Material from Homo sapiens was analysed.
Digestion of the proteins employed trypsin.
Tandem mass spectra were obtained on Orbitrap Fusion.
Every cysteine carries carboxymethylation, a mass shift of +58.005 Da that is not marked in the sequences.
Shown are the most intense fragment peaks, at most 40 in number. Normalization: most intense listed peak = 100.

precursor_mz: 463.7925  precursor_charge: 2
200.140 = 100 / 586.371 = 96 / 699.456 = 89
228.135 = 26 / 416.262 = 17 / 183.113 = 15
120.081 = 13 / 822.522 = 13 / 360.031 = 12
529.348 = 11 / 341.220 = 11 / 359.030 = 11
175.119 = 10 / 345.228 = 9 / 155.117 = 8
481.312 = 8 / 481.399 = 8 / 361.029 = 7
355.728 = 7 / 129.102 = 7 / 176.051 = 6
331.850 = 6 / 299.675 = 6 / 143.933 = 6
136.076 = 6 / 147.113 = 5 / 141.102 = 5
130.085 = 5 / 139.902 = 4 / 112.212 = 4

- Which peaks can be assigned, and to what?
  y(1) 175.119; y(3) 345.228; y(4) 416.262; y(5) 529.348; y(6) 586.371; y(7) 699.456; b(2) 228.135; b(3) 341.220; a(2) 200.140

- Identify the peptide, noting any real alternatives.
  NLLGLALGR
Chance of being right: 0.99